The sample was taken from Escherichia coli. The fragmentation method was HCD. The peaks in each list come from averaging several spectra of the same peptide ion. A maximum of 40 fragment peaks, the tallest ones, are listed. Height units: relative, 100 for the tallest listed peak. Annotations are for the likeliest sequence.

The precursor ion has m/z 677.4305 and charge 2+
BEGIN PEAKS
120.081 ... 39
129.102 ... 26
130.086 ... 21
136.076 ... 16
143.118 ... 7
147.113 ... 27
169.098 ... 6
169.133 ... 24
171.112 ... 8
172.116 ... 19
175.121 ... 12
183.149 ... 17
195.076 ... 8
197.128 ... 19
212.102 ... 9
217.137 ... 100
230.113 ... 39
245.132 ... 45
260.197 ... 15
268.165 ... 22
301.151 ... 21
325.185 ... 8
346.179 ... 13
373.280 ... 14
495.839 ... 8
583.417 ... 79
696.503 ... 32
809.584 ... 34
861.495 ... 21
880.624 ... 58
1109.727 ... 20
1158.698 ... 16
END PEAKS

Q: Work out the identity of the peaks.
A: 217.137 a2; 583.417 y5; 880.624 y8; 245.132 b2; 230.113 int(TQ); 809.584 y7; 696.503 y6; 147.113 y1; 129.102 y1-H2O; 301.151 int(TQA); 130.086 y1-NH3; 1109.727 y10; 260.197 y2; 373.280 y3; 346.179 b3; 212.102 int(TQ-H2O)

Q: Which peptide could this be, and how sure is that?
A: MLTQALLPLLLK
Posterior probability: 99%

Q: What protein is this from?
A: Uncharacterized oxidoreductase YciK (yciK, P31808), residues 130 to 141.

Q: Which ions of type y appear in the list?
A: y1, y2, y3, y5, y6, y7, y8 and y10.

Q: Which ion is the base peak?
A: m/z 217.137 = a2; the first 2 residues (ML), charge 1+, minus CO.